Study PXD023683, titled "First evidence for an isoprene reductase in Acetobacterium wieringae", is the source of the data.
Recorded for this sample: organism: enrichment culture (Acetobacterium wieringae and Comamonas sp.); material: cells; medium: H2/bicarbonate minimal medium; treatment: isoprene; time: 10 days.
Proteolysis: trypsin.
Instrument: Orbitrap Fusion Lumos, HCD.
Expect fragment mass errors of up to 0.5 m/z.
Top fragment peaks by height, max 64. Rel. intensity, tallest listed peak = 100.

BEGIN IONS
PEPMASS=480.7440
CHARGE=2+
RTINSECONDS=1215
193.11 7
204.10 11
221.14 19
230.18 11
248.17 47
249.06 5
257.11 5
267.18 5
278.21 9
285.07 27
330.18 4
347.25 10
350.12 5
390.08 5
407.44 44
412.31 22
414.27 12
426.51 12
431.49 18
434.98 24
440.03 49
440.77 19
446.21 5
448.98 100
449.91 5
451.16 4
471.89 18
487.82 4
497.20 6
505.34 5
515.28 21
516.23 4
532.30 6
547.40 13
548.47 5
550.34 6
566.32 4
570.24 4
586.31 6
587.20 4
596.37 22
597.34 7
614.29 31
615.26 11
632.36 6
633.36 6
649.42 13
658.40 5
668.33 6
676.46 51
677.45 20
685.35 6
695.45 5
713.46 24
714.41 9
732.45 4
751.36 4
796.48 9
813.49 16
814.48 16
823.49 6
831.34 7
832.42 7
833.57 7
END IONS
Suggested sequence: M[+15.9949]HETVVTK
Confidence: near certain
PTMs: oxidation on M1 | Monoisotopic mass: 959.4746 Da | Share of listed intensity explained: 52% | Cleavages seen: 7 of 7 | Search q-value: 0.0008 | Measured neutral mass: 959.473 Da
Annotation:
230.18,y2-H2O
248.17,y2
257.11,a2
267.18,b2-H2O
285.07,b2
347.25,y3
407.44,y7++
414.27,b3
471.89,precursor-H2O++
497.20,b4-H2O
515.28,b4
516.23,b4 13C
547.40,y5
548.47,y5 13C
586.31,a5
596.37,b5-H2O
597.34,b5-H2O 13C
614.29,b5
615.26,b5 13C
658.40,y6-H2O
676.46,y6
677.45,y6 13C
685.35,a6
695.45,b6-H2O
713.46,b6
714.41,b6 13C
796.48,y7-NH3 or b7-H2O
813.49,y7
814.48,b7